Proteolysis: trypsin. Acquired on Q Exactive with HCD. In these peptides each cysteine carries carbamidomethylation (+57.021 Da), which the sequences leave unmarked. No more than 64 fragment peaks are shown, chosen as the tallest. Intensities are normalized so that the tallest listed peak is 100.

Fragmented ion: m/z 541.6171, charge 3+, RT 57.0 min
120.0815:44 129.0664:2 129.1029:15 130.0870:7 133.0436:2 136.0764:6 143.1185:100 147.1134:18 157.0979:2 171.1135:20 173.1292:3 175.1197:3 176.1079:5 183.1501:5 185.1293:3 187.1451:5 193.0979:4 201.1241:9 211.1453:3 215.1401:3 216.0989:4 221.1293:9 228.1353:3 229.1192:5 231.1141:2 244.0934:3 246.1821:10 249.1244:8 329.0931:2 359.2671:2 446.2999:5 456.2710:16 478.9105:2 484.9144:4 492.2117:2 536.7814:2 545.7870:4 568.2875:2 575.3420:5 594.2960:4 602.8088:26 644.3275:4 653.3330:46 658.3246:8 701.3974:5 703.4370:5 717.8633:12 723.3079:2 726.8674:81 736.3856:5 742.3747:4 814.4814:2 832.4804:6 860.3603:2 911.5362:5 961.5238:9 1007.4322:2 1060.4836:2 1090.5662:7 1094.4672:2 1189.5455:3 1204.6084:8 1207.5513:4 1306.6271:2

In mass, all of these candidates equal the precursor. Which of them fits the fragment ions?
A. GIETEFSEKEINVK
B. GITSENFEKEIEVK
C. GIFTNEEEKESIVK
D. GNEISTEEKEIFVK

Choose C, GIFTNEEEKESIVK. Matched b and y ions per candidate: 4 for A, 4 for B, 15 for C and 3 for D.

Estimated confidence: very high
Identified fragments:
F immonium 120.0815
y1-H2O 129.1029
y1-NH3 130.0870
a2 143.1185
y1 147.1134
b2 171.1135
int SI-CO 173.1292
int SI 201.1241
y4-NH3 2+ 215.1401
int TN 216.0989
int FT-CO 221.1293
int FT-H2O 231.1141
int NE 244.0934
y2 246.1821
int FT 249.1244
y3 359.2671
y4 446.2999
y12 3+ 484.9144
int FTNE 492.2117
y9-H2O 2+ 536.7814
y9 2+ 545.7870
y5 575.3420
y10-NH3 2+ 594.2960
y10 2+ 602.8088
y11-H2O 2+ 644.3275
y11 2+ 653.3330
y6 703.4370
y12-H2O 2+ 717.8633
y12 2+ 726.8674
y7 832.4804
y8 961.5238
y9 1090.5662
y10 1204.6084